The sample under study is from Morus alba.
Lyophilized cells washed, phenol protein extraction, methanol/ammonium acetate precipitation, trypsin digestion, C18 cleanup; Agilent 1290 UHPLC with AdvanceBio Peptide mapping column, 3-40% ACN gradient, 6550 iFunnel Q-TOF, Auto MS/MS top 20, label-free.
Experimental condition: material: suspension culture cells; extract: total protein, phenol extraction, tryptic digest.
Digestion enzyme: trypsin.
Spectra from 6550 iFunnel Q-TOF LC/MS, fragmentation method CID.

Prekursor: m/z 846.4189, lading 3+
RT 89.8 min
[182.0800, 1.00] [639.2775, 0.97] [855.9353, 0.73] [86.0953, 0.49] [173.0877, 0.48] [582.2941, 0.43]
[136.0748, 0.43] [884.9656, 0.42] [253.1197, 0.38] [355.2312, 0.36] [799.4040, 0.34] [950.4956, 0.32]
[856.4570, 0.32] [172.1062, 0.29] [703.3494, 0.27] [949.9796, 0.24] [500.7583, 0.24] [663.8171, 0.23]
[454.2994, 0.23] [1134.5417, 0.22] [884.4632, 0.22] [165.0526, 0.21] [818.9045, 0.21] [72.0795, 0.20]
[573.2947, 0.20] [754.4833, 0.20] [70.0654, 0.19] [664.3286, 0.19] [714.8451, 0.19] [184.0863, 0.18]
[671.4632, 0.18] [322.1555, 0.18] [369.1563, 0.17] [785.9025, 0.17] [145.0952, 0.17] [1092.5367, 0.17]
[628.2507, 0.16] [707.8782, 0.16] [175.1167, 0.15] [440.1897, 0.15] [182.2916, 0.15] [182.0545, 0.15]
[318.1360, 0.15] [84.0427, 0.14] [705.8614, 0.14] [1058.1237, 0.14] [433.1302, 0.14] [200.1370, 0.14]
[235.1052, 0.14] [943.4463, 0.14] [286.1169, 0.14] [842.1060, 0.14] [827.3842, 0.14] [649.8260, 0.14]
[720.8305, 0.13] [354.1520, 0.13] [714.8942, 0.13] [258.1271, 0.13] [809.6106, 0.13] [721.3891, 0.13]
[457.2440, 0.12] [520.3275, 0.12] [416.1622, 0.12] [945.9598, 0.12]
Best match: IHHTDVPLSYYTGILGMPGMTAY
Est. probability: 90%
Explained intensity: 48%
Bonds covered: 12 of 22
Observed mass: 2536.235 Da
Residues the ladder does not order: I1-V6, P7-L8, T12-I14, P18-M20
Fragment ions: 182.0800 y1; 253.1197 y2; 639.2775 y6; 703.3494 b6; 457.2440 b8^2; 500.7583 b9^2; 582.2941 b10^2; 663.8171 b11^2; 799.4040 b14^2; 855.9353 b15^2; 884.4632 b16^2; 949.9796 b17^2; 1092.5367 b20^2; 235.1052 y2-18; 573.2947 b10-18^2; 70.0654 P immonium; 72.0795 V immonium; 86.0953 L/I immonium; 136.0748 Y immonium; 884.9656 b16^2 isotope